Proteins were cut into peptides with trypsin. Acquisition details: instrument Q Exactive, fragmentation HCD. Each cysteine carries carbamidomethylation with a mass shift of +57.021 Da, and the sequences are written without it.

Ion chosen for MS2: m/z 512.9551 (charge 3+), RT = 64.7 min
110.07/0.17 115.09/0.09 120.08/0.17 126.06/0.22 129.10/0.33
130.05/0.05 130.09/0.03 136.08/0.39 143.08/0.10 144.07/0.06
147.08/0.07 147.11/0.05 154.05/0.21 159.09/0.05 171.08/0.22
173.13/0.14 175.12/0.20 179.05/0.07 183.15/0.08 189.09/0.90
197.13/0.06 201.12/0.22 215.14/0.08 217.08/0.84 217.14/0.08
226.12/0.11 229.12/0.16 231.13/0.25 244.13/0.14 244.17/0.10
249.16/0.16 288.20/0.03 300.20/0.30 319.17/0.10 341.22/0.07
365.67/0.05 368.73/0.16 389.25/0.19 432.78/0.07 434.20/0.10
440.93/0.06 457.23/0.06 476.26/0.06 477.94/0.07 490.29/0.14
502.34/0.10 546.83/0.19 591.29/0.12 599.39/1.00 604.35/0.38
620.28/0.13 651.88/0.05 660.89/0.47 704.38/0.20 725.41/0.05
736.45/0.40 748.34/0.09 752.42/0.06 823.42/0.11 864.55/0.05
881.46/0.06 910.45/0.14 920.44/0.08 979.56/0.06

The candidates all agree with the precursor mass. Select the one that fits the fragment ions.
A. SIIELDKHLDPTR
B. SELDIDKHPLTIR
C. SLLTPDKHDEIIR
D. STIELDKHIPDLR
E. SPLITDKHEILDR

B, SELDIDKHPLTIR. The b and y ions that match come to 3 for A, 16 for B, 4 for C, 4 for D and 2 for E.

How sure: near certain
Fragment ions:
599.39,y5
189.09,a2
217.08,b2
660.89,y11(2+)
736.45,y6
604.35,y10(2+)
300.20,y5(2+)
201.12,LD-CO internal
175.12,y1
546.83,y9(2+)
389.25,y3
110.07,imm H
229.12,LD internal
368.73,y6(2+)
244.13,DK internal
490.29,y8(2+)
502.34,y4
215.14,LT internal
432.78,y7(2+)
457.23,LDID internal
197.13,LT-H2O internal
440.93,y11(3+)
979.56,y8
725.41,y12(2+)
288.20,y2